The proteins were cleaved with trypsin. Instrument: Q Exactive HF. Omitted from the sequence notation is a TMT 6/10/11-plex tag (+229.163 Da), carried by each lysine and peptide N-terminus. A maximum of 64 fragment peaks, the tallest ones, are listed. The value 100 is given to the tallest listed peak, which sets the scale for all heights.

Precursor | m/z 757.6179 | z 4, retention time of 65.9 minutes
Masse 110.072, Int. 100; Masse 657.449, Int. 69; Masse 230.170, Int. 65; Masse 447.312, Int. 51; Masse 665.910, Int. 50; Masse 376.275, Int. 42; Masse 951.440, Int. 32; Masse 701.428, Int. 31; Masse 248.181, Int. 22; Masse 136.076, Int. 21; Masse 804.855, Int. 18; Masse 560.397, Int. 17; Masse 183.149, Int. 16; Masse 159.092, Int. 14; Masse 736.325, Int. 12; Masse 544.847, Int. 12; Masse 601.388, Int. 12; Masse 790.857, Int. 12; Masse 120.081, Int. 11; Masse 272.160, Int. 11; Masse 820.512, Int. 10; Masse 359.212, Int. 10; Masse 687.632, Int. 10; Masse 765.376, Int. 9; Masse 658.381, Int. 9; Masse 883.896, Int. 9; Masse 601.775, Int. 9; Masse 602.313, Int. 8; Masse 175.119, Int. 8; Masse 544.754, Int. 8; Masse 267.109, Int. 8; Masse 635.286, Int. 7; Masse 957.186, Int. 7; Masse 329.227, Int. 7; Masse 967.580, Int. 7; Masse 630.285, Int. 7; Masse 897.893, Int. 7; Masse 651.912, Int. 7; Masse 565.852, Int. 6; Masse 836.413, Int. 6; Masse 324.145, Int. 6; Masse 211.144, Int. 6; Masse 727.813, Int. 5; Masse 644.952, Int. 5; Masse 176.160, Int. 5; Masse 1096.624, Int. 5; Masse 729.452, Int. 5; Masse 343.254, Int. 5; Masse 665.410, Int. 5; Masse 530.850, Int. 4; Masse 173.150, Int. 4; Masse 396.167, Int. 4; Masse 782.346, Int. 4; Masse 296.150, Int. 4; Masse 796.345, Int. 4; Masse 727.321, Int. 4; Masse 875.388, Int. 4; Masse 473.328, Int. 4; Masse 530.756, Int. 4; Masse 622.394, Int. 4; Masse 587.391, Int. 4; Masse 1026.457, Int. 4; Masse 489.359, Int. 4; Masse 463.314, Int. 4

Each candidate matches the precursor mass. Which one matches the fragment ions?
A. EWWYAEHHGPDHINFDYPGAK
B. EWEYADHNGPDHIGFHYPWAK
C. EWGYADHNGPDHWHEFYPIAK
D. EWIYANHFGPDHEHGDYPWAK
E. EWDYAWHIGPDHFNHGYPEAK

Option C, EWGYADHNGPDHWHEFYPIAK. Matches (b and y ions) = 4 for A, 3 for B, 20 for C, 5 for D and 3 for E.

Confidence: almost certain
Identified fragments: 110.072 imm H; 120.081 imm F; 136.076 imm Y; 159.092 imm W; 183.149 int(PI-CO); 211.144 int(PI); 230.170 whole tag; 267.109 int(HE); 296.150 int(HW-CO); 324.145 int(HW); 329.227 y4++; 359.212 b1; 376.275 y1; 447.312 y2; 544.754 b7++; 560.397 y3; 601.775 b8++; 602.313 b3; 630.285 b9++; 657.449 y4; 687.632 b15+++; 727.321 b11-H2O++; 727.813 b11-NH3++; 736.325 b11++; 765.376 b4; 796.345 b12-NH3++; 804.855 b12++; 820.512 y5; 836.413 b5; 897.893 b13++; 951.440 b6; 967.580 y6; 1096.624 y7